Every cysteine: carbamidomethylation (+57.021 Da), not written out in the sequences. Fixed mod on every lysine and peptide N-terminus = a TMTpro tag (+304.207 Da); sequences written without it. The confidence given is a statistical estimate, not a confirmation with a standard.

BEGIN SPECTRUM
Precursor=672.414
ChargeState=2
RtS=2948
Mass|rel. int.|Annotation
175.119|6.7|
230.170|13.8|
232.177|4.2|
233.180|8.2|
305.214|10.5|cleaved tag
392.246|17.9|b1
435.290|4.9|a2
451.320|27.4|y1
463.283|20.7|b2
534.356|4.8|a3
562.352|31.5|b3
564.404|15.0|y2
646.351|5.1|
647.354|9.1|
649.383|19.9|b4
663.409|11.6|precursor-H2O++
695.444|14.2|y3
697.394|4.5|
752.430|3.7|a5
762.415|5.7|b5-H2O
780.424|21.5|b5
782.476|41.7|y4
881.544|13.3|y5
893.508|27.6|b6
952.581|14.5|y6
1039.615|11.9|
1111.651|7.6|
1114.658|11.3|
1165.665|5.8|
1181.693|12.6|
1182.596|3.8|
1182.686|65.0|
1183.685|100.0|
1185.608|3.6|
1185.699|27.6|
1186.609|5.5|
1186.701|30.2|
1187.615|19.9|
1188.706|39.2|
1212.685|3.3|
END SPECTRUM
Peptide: SAVSMLK - 0.99
Formula: C47[13C]14H108N10[15N]4O16S
Calculated monoisotopic mass: 1342.8140 Da
Intensity explained: 43%
Observed mass: 1342.813 Da
Specificity: one end was not made by the enzyme
Order not shown by the fragments: none

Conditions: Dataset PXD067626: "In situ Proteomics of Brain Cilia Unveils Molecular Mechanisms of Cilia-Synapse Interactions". The sample analysed here came from Mus musculus. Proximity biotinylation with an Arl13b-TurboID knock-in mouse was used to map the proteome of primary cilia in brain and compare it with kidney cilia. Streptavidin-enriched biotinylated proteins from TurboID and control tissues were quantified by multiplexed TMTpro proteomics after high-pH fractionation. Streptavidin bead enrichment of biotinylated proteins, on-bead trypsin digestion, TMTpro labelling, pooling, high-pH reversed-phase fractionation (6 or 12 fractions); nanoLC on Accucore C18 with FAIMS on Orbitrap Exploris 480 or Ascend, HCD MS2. Recorded for this sample: extract: streptavidin-enriched biotinylated proteins; fraction: fraction 10. Digestion was done with trypsin. The spectra were recorded with HCD fragmentation.